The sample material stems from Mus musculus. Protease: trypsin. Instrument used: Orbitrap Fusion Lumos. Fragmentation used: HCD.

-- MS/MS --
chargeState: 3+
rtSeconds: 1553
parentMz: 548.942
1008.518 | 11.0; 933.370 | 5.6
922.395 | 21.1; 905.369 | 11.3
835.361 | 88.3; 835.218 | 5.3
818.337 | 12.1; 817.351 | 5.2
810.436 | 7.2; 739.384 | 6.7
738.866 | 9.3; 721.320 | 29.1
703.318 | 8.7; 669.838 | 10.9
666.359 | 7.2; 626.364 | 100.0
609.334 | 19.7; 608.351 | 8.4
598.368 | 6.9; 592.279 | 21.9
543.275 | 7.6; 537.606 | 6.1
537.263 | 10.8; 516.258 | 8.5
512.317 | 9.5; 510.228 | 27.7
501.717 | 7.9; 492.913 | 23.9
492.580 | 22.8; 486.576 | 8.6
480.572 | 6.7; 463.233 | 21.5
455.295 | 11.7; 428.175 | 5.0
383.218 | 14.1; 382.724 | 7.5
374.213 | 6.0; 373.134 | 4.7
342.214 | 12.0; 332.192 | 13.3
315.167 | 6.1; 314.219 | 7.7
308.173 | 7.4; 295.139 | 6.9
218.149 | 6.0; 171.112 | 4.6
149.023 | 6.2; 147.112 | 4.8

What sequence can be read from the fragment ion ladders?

The uncharged mass of the precursor at m/z 548.942 (3+) is 1643.804 Da.

The y ions, taken from the C-terminus, build up from water plus a proton (19.018):
y1 147.112: +128.094 = K
y2 218.149: +71.037 = A
y3 332.192: +114.043 = N
y4 463.233: +131.041 = M
y5 592.279: +129.046 = E
y6 721.320: +129.041 = E
y7 835.361: +114.041 = N
y8 922.395: +87.034 = S
Remaining mass between the last y ion and MH+: 722.42 = a gap, left open

Reading the b ions from the N-terminus, with a proton (1.007) as the start:
b(n) 342.214: +341.207 = a gap, left open
b(n) 455.295: +113.081 = L/I
b(n) 512.317: +57.022 = G
b(n) 626.364: +114.047 = N
b(n) 810.436: +184.072 = perhaps P + S (order unknown)

From b 626.364, y 922.395 and the neutral mass: 97.06 = P

So far the sequence reads <gap 341.207>LGNPSNEEMNAK, with masses in place of the unread parts. Any L could be I.

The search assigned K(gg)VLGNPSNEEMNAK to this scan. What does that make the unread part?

- K(gg)V: calculated 341.206, observed 341.207
Total: 1643.794 Da calculated, 1643.804 Da from the precursor.

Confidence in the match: 90%
Fragment matches: 147.11 y1, 171.11 LG internal, 218.15 y2, 314.22 a2, 315.17 y3-NH3, 332.19 y3, 342.21 b2, 373.13 NEE internal, 428.18 PSNE internal, 455.30 b3, 463.23 y4, 501.72 y9-NH3(2+), 510.23 y9(2+), 512.32 b4, 592.28 y5, 598.37 a5, 608.35 b5-H2O, 609.33 b5-NH3, 626.36 b5, 703.32 y6-H2O, 721.32 y6, 810.44 b7, 817.35 y7-H2O, 818.34 y7-NH3, 835.36 y7, 905.37 y8-NH3, 922.40 y8